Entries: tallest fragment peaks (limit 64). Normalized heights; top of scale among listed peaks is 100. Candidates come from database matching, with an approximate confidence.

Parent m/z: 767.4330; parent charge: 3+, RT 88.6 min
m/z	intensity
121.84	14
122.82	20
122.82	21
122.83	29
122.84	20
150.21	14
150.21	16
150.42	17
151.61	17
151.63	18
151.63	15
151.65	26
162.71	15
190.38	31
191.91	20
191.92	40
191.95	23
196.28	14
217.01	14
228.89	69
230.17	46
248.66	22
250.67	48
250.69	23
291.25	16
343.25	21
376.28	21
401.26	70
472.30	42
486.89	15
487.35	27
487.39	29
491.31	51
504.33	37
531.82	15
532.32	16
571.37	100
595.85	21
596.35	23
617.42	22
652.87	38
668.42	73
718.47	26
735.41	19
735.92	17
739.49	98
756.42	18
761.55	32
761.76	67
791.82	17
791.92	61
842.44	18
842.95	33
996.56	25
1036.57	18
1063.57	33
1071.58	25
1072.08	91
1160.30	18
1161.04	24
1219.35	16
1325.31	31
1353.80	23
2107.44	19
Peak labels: whole tag (230.17), y1 (376.28), b3++ (401.26), y2 (504.33), b5++ (531.82), b5++ iso1 (532.32), b6++ (595.85), b6++ iso1 (596.35), y3 (617.42), b7++ (652.87), prec-NH3+++ (761.76), b9++ (791.92), b10++ (842.44), y6 (996.56)
Candidate: [+229.1629]-VK[+229.1629]DFNQNYDTIQK[+229.1629]
Probability correct: 0.99
Formula: C95[13C]12H169N22[15N]3O30
Monoisotopic mass: 2299.2781 Da
Mass error: -0.4 ppm
Intensity explained: 25%
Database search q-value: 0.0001
Stretches of unproven order: V1-D3, F4-N5, Y8-D9

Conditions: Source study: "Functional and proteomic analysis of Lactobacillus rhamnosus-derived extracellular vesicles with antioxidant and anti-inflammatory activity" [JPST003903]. The sample material stems from Lacticaseibacillus rhamnosus. Conditions of this sample: strain: BS-Pro-8 (KCTC 15876BP); material: bacterial vesicles (extracellular vesicles and cell-derived vesicles, pooled); method: TMT 6-plex, nano-LC C18, Orbitrap Exploris 480; tmt channels: extracellular vesicles and cell-derived vesicles. Digestion protease: trypsin. Fragmentation was done with HCD.